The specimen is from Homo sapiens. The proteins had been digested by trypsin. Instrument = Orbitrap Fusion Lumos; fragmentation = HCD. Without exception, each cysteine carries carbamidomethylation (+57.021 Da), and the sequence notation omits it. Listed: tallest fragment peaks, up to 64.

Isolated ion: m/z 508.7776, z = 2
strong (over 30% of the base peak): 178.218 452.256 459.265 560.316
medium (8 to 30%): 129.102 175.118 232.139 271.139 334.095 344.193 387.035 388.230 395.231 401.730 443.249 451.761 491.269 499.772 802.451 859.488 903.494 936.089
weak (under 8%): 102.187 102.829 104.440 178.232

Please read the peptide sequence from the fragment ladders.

Neutral precursor mass: 1015.541 Da, from m/z 508.7776 at charge 2+.

y series, C-terminal residue first, counted from water plus a proton (19.018):
y1 175.118: +156.100 = R
y2 232.139: +57.021 = G
y? 388.230: +156.091 = a gap that may be R, or G + V (this step gives no order)
y? 459.265: +71.035 = A
y? 560.316: +101.051 = T
y? 802.451: +242.135 = a gap that may be E + L/I, or K + N (this step gives no order)
y? 903.494: +101.043 = T
What is left from the last y ion to MH+: 113.05 = A with the terminal +42.01

Reading, N- to C-terminus: [+42.0106]-AT[242.135]TA[156.091]GR (unresolved stretches are given as masses).

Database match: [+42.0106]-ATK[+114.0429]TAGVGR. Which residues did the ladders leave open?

K[+114.0429] accounts for the 242.135 gap (calc. 242.138).
GV accounts for the 156.091 gap (calc. 156.090).
The peptide's calculated mass is 1015.541 Da.

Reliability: 99%
Annotated peaks:
- y1, 175.118
- y2, 232.139
- b4-NH3 2+, 271.139
- internal TK[+114.0429], 344.193
- y4, 388.230
- y7 2+, 401.730
- y8-H2O 2+, 443.249
- y8 2+, 452.256
- y5, 459.265
- parent-H2O 2+, 499.772
- y6, 560.316
- y7, 802.451
- y8, 903.494